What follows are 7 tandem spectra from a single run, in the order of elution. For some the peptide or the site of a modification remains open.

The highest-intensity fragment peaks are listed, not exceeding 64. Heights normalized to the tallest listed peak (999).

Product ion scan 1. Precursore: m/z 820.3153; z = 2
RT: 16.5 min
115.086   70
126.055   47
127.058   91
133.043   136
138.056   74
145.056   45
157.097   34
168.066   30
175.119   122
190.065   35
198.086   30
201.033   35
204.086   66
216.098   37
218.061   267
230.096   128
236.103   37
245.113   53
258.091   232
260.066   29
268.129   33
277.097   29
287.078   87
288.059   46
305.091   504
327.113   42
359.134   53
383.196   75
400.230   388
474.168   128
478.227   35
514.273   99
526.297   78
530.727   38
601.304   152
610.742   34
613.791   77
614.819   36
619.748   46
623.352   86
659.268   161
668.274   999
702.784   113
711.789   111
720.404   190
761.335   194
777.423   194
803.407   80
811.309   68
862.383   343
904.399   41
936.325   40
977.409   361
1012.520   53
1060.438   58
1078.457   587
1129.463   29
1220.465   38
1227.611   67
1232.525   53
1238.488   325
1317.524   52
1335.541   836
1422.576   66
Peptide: C[Carbamidomethyl]GSPC[Carbamidomethyl]TDTC[Carbamidomethyl]SNPQR, 99%
Error: -1.5 ppm; Precursor neutral mass: 1638.616 Da
Matched peaks: a1 at 133.043, y1 at 175.119, a2 at 190.065, b2 at 218.061, int PC[Carbamidomethyl]-28 at 230.096, int PC[Carbamidomethyl] at 258.091, a3 at 277.097, b3-18 at 287.078, b3 at 305.091, y3 at 400.230, int PC[Carbamidomethyl]TD at 474.168, y4 at 514.273, y9-18^2+ at 530.727, y5 at 601.304, y10-18^2+ at 610.742, y10^2+ at 619.748, y11-18^2+ at 659.268, y11^2+ at 668.274, y12-18^2+ at 702.784, y12^2+ at 711.789, y6 at 761.335, p-18^2+ at 811.309, y7 at 862.383, y8 at 977.409, y9-18 at 1060.438, y9 at 1078.457, y10 at 1238.488, y11-18 at 1317.524, y11 at 1335.541, y12 at 1422.576

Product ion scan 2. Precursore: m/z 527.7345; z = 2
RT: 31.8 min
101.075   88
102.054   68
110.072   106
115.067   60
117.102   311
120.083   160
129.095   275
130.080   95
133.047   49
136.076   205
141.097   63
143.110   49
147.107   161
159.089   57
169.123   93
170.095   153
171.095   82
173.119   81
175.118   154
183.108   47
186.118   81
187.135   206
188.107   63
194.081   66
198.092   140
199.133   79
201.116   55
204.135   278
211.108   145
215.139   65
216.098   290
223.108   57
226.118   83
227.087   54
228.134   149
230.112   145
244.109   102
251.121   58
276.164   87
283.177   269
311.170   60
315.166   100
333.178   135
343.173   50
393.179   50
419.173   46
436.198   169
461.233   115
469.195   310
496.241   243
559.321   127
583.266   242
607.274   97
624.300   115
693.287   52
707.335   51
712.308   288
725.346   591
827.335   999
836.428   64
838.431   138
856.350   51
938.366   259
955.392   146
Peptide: VQDEFC[Carbamidomethyl]TR, 99%
Error: -0.5 ppm; Precursor neutral mass: 1053.454 Da
Matched peaks: immonium E at 102.054, immonium F at 120.083, y1 at 175.118, b2-17 at 211.108, b2 at 228.134, y2 at 276.164, a3 at 315.166, y3-17 at 419.173, y3 at 436.198, y7-18^2+ at 469.195, y4 at 583.266, y5 at 712.308, y6 at 827.335, y7-17 at 938.366, y7 at 955.392

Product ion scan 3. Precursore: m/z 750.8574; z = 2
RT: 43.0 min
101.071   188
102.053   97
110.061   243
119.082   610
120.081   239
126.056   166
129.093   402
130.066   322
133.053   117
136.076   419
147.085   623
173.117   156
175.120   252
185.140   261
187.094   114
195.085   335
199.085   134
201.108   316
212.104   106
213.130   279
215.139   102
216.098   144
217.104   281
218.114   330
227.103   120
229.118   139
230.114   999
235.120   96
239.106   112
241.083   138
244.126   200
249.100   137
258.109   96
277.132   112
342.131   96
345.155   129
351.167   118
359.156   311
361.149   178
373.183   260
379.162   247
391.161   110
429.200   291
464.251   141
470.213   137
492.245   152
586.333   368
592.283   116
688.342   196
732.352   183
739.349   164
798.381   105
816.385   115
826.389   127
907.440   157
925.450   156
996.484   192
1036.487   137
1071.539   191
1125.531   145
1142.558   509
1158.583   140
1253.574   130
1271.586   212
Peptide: TQEPTQQHFSVAQ, 70% / something else, 30%
Precursor neutral mass: 1499.700 Da
Matched peaks: immonium Q at 101.071, immonium F at 120.081, b2-18 at 212.104, y2 at 218.114, b2 at 230.114, b3-17 at 342.131, b3 at 359.156, int PTQQH at 592.283, y6 at 688.342, int PTQQHF at 739.349, y7-18 at 798.381, y10-17 at 1125.531, y10 at 1142.558

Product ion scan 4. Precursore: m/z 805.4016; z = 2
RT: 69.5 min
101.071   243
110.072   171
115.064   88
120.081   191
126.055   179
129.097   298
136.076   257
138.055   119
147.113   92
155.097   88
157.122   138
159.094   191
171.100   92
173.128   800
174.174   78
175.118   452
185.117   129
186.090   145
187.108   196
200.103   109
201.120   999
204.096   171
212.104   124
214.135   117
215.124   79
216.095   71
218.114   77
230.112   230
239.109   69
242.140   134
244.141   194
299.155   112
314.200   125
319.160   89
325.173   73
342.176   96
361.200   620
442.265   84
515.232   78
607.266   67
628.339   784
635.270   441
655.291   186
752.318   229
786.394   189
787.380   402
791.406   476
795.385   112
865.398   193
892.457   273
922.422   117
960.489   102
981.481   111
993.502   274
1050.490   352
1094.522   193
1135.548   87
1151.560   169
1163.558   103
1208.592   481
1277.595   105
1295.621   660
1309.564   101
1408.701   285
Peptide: HLNEEELGQLQTQA, 75% / something else, 25%
Precursor neutral mass: 1608.789 Da
Matched peaks: immonium Q at 101.071, immonium H at 110.072, y2-18 at 200.103, y2 at 218.114, y3 at 319.160, b6 at 752.318, b7 at 865.398, b8 at 922.422, b9 at 1050.490, b10 at 1163.558

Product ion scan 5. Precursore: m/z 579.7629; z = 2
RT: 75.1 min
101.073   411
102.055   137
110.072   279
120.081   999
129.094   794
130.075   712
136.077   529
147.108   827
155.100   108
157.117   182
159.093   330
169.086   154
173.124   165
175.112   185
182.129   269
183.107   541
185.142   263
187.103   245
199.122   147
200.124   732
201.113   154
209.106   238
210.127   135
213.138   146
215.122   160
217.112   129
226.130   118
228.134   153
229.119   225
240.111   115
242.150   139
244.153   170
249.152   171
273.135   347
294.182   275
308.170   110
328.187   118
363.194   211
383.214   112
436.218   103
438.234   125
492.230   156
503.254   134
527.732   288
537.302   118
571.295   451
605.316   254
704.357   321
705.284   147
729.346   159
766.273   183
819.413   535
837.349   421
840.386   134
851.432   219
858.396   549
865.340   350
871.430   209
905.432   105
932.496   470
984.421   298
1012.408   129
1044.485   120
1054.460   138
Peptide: NWEQEGVFK and a sodium ion in place of a proton (+21.982 Da), position not fixed by the fragments, 70% / something else, 30%
Precursor neutral mass: 1157.511 Da
Matched peaks: immonium E at 102.055, immonium F at 120.081, immonium W at 159.093, a2 at 273.135, y2 at 294.182, y6 at 729.346, b6 at 766.273, a7 at 837.349, y7-18 at 840.386, y7 at 858.396, b7 at 865.340, b8 at 1012.408, y8 at 1044.485

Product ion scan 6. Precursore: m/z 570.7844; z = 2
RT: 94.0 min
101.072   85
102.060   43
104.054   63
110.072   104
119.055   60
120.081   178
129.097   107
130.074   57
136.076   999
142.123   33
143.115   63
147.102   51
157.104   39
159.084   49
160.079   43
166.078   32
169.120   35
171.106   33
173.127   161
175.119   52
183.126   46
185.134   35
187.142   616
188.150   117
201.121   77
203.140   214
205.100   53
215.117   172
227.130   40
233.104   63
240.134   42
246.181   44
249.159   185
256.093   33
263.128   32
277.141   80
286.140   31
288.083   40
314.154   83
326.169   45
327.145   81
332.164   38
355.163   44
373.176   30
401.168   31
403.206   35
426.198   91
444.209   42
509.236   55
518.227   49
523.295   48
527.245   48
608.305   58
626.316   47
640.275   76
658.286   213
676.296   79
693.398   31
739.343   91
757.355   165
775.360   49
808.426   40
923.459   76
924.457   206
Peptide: MTVADGTVYIA, 99%
Error: +0.9 ppm; Precursor neutral mass: 1139.554 Da
Matched peaks: immonium M at 104.054, immonium Y at 136.076, y2 at 203.140, a2 at 205.100, int VAD at 286.140, b3-18 at 314.154, b3 at 332.164, b4 at 403.206, b5 at 518.227, b7-18 at 658.286, b7 at 676.296, b8-18 at 757.355, b8 at 775.360

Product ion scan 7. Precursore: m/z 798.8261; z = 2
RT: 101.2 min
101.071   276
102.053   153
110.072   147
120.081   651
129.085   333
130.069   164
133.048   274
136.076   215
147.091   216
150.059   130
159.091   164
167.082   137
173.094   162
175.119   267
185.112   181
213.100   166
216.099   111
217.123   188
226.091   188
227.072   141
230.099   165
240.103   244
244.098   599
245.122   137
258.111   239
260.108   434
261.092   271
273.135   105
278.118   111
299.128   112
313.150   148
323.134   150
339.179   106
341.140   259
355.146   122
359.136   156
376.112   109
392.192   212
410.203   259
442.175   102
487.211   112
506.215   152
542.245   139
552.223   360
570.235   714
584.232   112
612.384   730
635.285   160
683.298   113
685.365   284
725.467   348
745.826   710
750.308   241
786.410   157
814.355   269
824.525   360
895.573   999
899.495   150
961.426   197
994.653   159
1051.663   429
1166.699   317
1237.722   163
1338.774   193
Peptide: C[Carbamidomethyl]PPSQPFFNEDQM, 99%
Error: -0.5 ppm; Precursor neutral mass: 1595.638 Da
Matched peaks: immonium Q at 101.071, immonium F at 120.081, y1 at 150.059, a2 at 230.099, y2-18 at 260.108, y2-17 at 261.092, y2 at 278.118, int PSQ at 313.150, b3 at 355.146, int PPSQ at 410.203, b4 at 442.175, b5-18 at 552.223, b5 at 570.235, int PFFNE at 635.285, int PFFNED at 750.308, b7 at 814.355, b8 at 961.426

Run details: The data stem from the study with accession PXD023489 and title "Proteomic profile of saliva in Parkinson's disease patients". The sample derives from Homo sapiens. The study asks whether the salivary proteome differs between Parkinson's disease patients and age- and sex-matched healthy controls, as a potential source of biomarkers. Saliva from 24 patients and 15 controls was analysed by label-free LC-MS/MS, and upstream regulators were predicted. Saliva in urea buffer, reduced with TCEP, alkylated with IAA, SP3 bead cleanup, trypsin/Lys-C digestion; nanoAcquity BEH C18 nanoLC (160 min gradient) coupled to Q Exactive, data-dependent top-12, label-free. Conditions of this sample: material: saliva. Digestion was done with trypsin. The spectra were recorded on Q Exactive.